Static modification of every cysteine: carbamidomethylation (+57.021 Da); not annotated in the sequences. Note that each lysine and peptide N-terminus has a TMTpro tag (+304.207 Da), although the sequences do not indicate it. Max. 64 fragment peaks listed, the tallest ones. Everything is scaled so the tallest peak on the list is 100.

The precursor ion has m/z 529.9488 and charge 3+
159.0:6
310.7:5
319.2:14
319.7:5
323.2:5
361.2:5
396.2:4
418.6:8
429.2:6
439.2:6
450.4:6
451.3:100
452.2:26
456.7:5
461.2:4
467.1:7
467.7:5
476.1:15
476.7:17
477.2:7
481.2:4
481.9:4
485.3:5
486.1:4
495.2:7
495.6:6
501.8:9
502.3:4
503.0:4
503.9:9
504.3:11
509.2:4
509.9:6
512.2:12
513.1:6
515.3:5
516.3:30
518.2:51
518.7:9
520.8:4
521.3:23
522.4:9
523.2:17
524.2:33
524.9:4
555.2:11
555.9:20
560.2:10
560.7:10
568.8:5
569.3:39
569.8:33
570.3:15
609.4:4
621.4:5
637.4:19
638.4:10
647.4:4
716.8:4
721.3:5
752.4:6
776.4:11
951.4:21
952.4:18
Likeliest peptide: M[Oxidation]APTDDWK (0.99)
Modified residues: oxidation on M1
Calculated mass: 1586.8260 Da
Precursor mass error: -0.9 ppm
Bonds covered: 6 of 7
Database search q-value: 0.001
Protein: Iron(III) dicitrate transport system, periplasmic iron-binding protein FecB (KY5_3421, A0A291Q9R6)
Position in protein: 161-168
Protein's organism: Streptomyces formicae
Neutral mass: 1586.825 Da
Residues whose order the peaks leave open: P3-T4
Identified fragments:
451.3	y1
524.2	precursor-H2O 3+
951.4	b6
637.4	y2
523.2	b2
319.2	y2 2+
638.4	y2 M+1
495.2	a2
159.0	imm(W)
752.4	y3
361.2	b4 2+
568.8	y7 2+
721.3	b4

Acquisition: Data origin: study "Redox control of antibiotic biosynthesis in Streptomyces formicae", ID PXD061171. The sample was sourced from Streptomyces formicae. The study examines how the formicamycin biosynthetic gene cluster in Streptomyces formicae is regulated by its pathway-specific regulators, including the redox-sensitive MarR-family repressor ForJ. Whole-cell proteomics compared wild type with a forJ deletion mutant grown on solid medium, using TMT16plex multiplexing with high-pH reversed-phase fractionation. Recorded for this sample: material: whole-cell biomass; medium: SFM agar; time: 5 days growth. Peptides were produced with trypsin as the protease. Acquired on Orbitrap Eclipse with CID. Fragment tolerance: 0.5 m/z.